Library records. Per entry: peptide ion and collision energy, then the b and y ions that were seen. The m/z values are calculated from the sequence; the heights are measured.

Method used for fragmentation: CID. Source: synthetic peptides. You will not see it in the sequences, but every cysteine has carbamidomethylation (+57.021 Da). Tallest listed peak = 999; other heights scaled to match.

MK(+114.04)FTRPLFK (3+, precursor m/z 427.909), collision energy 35
<peaks>
1) 147.113  60 (y1)
2) 252.663  60 (y4²⁺)
3) 261.131  10 (b3²⁺)
4) 294.181  40 (y2)
5) 311.655  10 (b4²⁺)
6) 330.713  60 (y5²⁺)
7) 374.186  130 (b2)
8) 381.237  150 (y6²⁺)
9) 389.705  999 (b5²⁺)
10) 407.265  60 (y3)
11) 438.231  20 (b6²⁺)
12) 454.771  849 (y7²⁺)
13) 494.773  110 (b7²⁺)
14) 504.318  200 (y4)
15) 521.254  60 (b3)
16) 568.308  420 (b8²⁺)
17) 575.840  589 (y8²⁺)
18) 622.302  20 (b4)
19) 761.467  10 (y6)
20) 778.403  30 (b5)
21) 908.535  30 (y7)
22) 988.540  10 (b7)
</peaks>

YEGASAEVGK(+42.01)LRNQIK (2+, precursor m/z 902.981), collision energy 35
<peaks>
1) 293.113  50 (b2)
2) 350.135  80 (b3)
3) 388.255  20 (y3)
4) 421.172  20 (b4)
5) 499.809  20 (y8²⁺)
6) 502.298  80 (y4)
7) 508.204  20 (b5)
8) 549.343  40 (y9²⁺)
9) 579.241  30 (b6)
10) 613.864  30 (y10²⁺)
11) 649.383  70 (y11²⁺)
12) 652.336  20 (b12²⁺)
13) 658.399  220 (y5)
14) 692.899  100 (y12²⁺)
15) 708.284  80 (b7)
16) 709.357  50 (b13²⁺)
17) 728.418  140 (y13²⁺)
18) 756.928  999 (y14²⁺)
19) 771.484  300 (y6)
20) 773.386  80 (b14²⁺)
21) 807.352  100 (b8)
22) 821.450  140 (y15²⁺)
23) 829.928  130 (b15²⁺)
24) 864.373  50 (b9)
25) 941.589  90 (y7)
26) 998.611  669 (y8)
27) 1034.479  40 (b10)
28) 1097.679  410 (y9)
29) 1147.563  30 (b11)
30) 1226.722  140 (y10)
31) 1297.759  120 (y11)
32) 1303.664  120 (b12)
33) 1384.791  80 (y12)
34) 1417.707  50 (b13)
35) 1512.849  20 (y14)
36) 1545.766  60 (b14)
37) 1658.850  50 (b15)
</peaks>

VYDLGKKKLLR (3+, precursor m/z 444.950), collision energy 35
<peaks>
1) 175.119  40 (y1)
2) 201.147  20 (y3²⁺)
3) 263.139  80 (b2)
4) 265.195  20 (y4²⁺)
5) 288.203  40 (y2)
6) 329.242  30 (y5²⁺)
7) 338.687  20 (b6²⁺)
8) 378.166  70 (b3)
9) 393.290  40 (y6²⁺)
10) 401.287  90 (y3)
11) 402.734  50 (b7²⁺)
12) 421.800  130 (y7²⁺)
13) 466.782  40 (b8²⁺)
14) 478.342  170 (y8²⁺)
15) 523.324  20 (b9²⁺)
16) 529.382  60 (y4)
17) 535.856  999 (y9²⁺)
18) 579.866  20 (b10²⁺)
19) 617.388  470 (y10²⁺)
20) 657.477  20 (y5)
</peaks>

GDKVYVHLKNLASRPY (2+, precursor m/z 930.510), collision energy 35
<peaks>
1) 400.219  80 (b4)
2) 435.235  20 (y3)
3) 522.267  70 (y4)
4) 563.282  70 (b5)
5) 593.304  80 (y5)
6) 599.838  30 (y10²⁺)
7) 634.362  30 (b11²⁺)
8) 649.372  20 (y11²⁺)
9) 662.351  120 (b6)
10) 706.388  90 (y6)
11) 713.396  10 (b13²⁺)
12) 730.904  150 (y12²⁺)
13) 780.438  110 (y13²⁺)
14) 791.447  420 (b14²⁺)
15) 799.410  160 (b7)
16) 820.431  290 (y7)
17) 839.973  30 (b15²⁺)
18) 844.486  999 (y14²⁺)
19) 901.999  20 (y15²⁺)
20) 912.494  260 (b8)
21) 948.526  330 (y8)
22) 1040.589  90 (b9)
23) 1061.610  310 (y9)
24) 1154.632  20 (b10)
25) 1198.669  669 (y10)
26) 1267.716  70 (b11)
27) 1297.738  230 (y11)
28) 1338.753  70 (b12)
29) 1425.785  20 (b13)
30) 1460.801  190 (y12)
31) 1559.869  20 (y13)
</peaks>

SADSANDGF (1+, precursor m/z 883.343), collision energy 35
<peaks>
1) 274.103  30 (b3)
2) 338.135  20 (y3)
3) 361.135  30 (b4)
4) 432.173  150 (b5)
5) 452.178  310 (y4)
6) 523.215  180 (y5)
7) 546.215  250 (b6)
8) 610.247  240 (y6)
9) 661.242  999 (b7)
10) 718.264  350 (b8)
11) 725.274  290 (y7)
</peaks>

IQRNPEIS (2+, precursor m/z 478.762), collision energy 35
<peaks>
1) 219.134  80 (y2)
2) 242.150  30 (b2)
3) 369.698  230 (b6²⁺)
4) 398.251  10 (b3)
5) 422.220  10 (y7²⁺)
6) 426.240  999 (b7²⁺)
7) 445.229  40 (y4)
8) 512.294  50 (b4)
9) 715.373  70 (y6)
10) 738.389  300 (b6)
11) 851.473  20 (b7)
</peaks>

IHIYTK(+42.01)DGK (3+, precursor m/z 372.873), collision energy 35
<peaks>
1) 126.079  160 (b2²⁺)
2) 147.113  80 (y1)
3) 160.084  10 (y3²⁺)
4) 204.134  330 (y2)
5) 245.137  210 (y4²⁺)
6) 251.150  60 (b2)
7) 264.152  40 (b4²⁺)
8) 295.661  260 (y5²⁺)
9) 314.676  310 (b5²⁺)
10) 319.161  999 (y3)
11) 364.234  679 (b3)
12) 377.193  100 (y6²⁺)
13) 399.729  410 (b6²⁺)
14) 433.735  40 (y7²⁺)
15) 457.243  330 (b7²⁺)
16) 485.753  80 (b8²⁺)
17) 489.267  539 (y4)
18) 502.264  90 (y8²⁺)
19) 527.298  240 (b4)
20) 590.314  130 (y5)
21) 628.345  70 (b5)
22) 798.451  10 (b6)
</peaks>

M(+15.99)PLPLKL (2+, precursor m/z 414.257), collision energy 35
<peaks>
1) 132.102  70 (y1)
2) 245.095  330 (b2)
3) 260.197  130 (y2)
4) 292.213  20 (y5²⁺)
5) 340.739  110 (y6²⁺)
6) 348.709  100 (b6²⁺)
7) 358.180  539 (b3)
8) 373.281  60 (y3)
9) 455.232  10 (b4)
10) 470.334  999 (y4)
11) 568.316  519 (b5)
12) 583.418  370 (y5)
13) 680.471  230 (y6)
14) 696.411  190 (b6)
</peaks>

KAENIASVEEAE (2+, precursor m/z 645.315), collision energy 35
<peaks>
1) 219.098  100 (y2)
2) 314.177  10 (b6²⁺)
3) 329.182  30 (b3)
4) 348.140  70 (y3)
5) 357.693  10 (b7²⁺)
6) 443.225  30 (b4)
7) 471.748  30 (b9²⁺)
8) 477.183  190 (y4)
9) 536.269  200 (b10²⁺)
10) 556.309  420 (b5)
11) 571.788  519 (b11²⁺)
12) 576.251  150 (y5)
13) 627.346  999 (b6)
14) 663.283  200 (y6)
15) 714.378  170 (b7)
16) 734.320  250 (y7)
17) 813.446  490 (b8)
18) 847.404  30 (y8)
19) 942.489  230 (b9)
20) 961.447  30 (y9)
21) 1071.532  310 (b10)
22) 1090.490  10 (y10)
23) 1142.569  170 (b11)
</peaks>

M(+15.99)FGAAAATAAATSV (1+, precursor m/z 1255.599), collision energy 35
<peaks>
1) 494.207  45 (b5)
2) 565.244  75 (b6)
3) 620.325  60 (y7)
4) 636.281  224 (b7)
5) 691.362  89 (y8)
6) 737.329  268 (b8)
7) 762.399  30 (y9)
8) 808.366  492 (b9)
9) 833.436  104 (y10)
10) 879.403  477 (b10)
11) 950.440  820 (b11)
12) 1051.488  999 (b12)
13) 1108.563  30 (y13)
14) 1138.520  760 (b13)
</peaks>

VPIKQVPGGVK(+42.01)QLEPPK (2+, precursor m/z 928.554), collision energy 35
<peaks>
1) 310.213  20 (b3)
2) 341.218  130 (y3)
3) 438.307  40 (b4)
4) 519.303  20 (y9²⁺)
5) 566.366  60 (b5)
6) 596.340  20 (y11²⁺)
7) 637.385  30 (b12²⁺)
8) 645.874  10 (y12²⁺)
9) 665.434  420 (b6)
10) 709.904  10 (y13²⁺)
11) 711.404  30 (y6)
12) 758.448  20 (b14²⁺)
13) 762.487  20 (b7)
14) 773.951  110 (y14²⁺)
15) 806.975  20 (b15²⁺)
16) 819.509  10 (b8)
17) 830.493  20 (y15²⁺)
18) 855.501  30 (b16²⁺)
19) 876.530  20 (b9)
20) 879.020  70 (y16²⁺)
21) 881.509  40 (y7)
22) 975.599  30 (b10)
23) 980.578  20 (y8)
24) 1094.620  20 (y10)
25) 1145.704  30 (b11)
26) 1191.673  999 (y11)
27) 1273.763  20 (b12)
28) 1290.742  140 (y12)
29) 1386.847  30 (b13)
30) 1418.800  110 (y13)
31) 1515.889  320 (b14)
</peaks>

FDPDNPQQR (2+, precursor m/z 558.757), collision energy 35
<peaks>
1) 263.103  40 (b2)
2) 427.709  999 (y7²⁺)
3) 475.182  10 (b4)
4) 485.223  40 (y8²⁺)
5) 528.289  130 (y4)
6) 589.225  60 (b5)
7) 642.332  80 (y5)
8) 757.359  30 (y6)
9) 854.411  140 (y7)
</peaks>